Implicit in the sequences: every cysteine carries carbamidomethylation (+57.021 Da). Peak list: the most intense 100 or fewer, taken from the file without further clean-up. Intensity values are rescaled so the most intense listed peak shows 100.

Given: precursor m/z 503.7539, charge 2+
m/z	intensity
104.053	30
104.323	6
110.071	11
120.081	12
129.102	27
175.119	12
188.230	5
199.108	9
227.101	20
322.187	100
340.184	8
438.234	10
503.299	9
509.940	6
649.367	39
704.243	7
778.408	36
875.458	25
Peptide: MPELVDFR
Match probability: 99%
Lower-ranked matches: none in contention
Chemical formula: C45H71N11O13S; Calculated mass: 1005.4954 Da; Bonds covered: 5 of 7; From protein: Long-chain-fatty-acid--CoA ligase 1 (ACSL1, P33121); Protein positions: 12-19; Organism: Homo sapiens; Residues whose order the peaks leave open: L4-D6
Ion assignments: 104.053 imm M; 120.081 imm F; 175.119 y1; 199.108 int(PE-CO); 227.101 int(PE); 322.187 y2; 340.184 int(PEL); 438.234 y7^2; 649.367 y5; 778.408 y6; 875.458 y7

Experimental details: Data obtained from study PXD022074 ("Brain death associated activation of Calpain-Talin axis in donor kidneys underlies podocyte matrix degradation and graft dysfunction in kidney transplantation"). The sample was sourced from Homo sapiens. Experimental condition: run type: fraction series; material: kidney cortex biopsy, pooled; fraction: gel slice 05. The protein sample was treated with trypsin for digestion. Recorded on Q Exactive HF.